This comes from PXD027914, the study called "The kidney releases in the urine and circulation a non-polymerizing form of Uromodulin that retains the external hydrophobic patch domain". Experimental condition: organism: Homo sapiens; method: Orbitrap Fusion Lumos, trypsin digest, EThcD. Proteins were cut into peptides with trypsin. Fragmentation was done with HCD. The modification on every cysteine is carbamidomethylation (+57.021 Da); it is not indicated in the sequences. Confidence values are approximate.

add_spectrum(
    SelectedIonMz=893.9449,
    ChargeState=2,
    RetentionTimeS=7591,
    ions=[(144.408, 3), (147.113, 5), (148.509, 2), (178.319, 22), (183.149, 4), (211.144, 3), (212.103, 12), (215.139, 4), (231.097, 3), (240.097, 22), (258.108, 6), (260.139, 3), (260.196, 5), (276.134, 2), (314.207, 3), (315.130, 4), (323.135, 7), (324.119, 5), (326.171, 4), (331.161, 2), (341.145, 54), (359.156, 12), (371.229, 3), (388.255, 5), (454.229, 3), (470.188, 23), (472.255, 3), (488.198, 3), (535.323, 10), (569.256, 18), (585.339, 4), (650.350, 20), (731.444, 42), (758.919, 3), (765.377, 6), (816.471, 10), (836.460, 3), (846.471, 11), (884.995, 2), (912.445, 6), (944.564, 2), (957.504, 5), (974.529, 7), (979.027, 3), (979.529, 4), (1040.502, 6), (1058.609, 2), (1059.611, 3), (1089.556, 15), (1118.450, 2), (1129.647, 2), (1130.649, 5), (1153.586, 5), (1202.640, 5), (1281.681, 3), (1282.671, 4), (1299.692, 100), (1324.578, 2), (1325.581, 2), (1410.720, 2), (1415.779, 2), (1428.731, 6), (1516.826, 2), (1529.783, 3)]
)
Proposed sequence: [+42.0106]-SQTEPLDQDPVFQLK - 0.99
Mods: acetylation on the N-terminus
Molecular formula: C79H123N19O28
Calculated mass: 1785.8785 Da
Bond coverage: 12 of 14
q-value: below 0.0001
Measured neutral mass: 1785.875 Da
Residues the ladder does not order: S1-Q2, P10-V11
Annotation: y1 +K 147.113, y2 +L 260.196, y3 +Q 388.255, y4 +F 535.323, y6 +PV 731.444, y7 +D 846.471, y8 +Q 974.529, y9 +D 1089.556, y10 +L 1202.640, y11 +P 1299.692, y11²⁺ 650.350, y12 +E 1428.731, y13 +T 1529.783, b2 +[+42.0106]-SQ 258.108, b3 +T 359.156, b4 +E 488.198, y3-NH3 371.229, y8-NH3 957.504, y11-H2O 1281.681, y11-NH3 1282.671, y12-H2O 1410.720, b2-H2O 240.097, b3-H2O 341.145, b4-H2O 470.188, a3 331.161, int. PL-CO 183.149, int. PL 211.144, int. TE 231.097, int. FQ 276.134, int. PLD 326.171, int. PLDQ 454.229, int. PVFQ 472.255, int. PLDQD 569.256, int. PVFQL 585.339